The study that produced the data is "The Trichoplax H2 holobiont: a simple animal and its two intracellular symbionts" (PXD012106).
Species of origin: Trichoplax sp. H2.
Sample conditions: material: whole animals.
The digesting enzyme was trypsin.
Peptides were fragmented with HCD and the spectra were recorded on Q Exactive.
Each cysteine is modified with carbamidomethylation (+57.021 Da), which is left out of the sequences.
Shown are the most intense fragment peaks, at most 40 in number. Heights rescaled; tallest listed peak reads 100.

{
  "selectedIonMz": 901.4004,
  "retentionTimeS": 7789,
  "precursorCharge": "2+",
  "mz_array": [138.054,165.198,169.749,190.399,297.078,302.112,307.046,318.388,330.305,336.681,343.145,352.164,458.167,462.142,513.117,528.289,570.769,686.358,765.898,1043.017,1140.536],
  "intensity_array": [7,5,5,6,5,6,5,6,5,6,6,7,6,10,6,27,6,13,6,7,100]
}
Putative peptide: WDCSLPQNDASPQQR
Confidence in the match: 0.90
Mods: only the fixed ones; Molecular formula: C74H112N24O27S; Explained intensity: 65%; Backbone bonds with an ion: 5 of 14; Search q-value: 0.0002; Measured neutral mass: 1800.786 Da
Peak labels: 302.112 -> b2+, 462.142 -> b3+, 528.289 -> y4+, 570.769 -> y10++, 686.358 -> y6+, 1140.536 -> y10+